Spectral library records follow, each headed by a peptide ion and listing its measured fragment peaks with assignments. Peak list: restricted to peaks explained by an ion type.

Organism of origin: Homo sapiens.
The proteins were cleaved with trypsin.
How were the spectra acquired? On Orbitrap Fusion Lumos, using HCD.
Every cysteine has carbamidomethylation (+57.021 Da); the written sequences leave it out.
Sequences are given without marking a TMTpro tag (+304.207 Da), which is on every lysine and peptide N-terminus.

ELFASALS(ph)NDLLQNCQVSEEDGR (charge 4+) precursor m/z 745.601
692.283 [999] = y6
547.340 [526] = b2
694.408 [523] = b3
791.350 [449] = y7
232.139 [384] = y2
120.080 [356] = imm F
765.445 [315] = b4
923.514 [236] = b6
834.468 [197] = b5-H2O
905.502 [180] = b6-H2O
919.409 [169] = y8
852.476 [162] = b5
902.382 [152] = y8-NH3
1193.477 [146] = y10
476.208 [135] = y4
1079.435 [135] = y9
347.167 [122] = y3
434.254 [100] = b1
Assignment confidence: 99%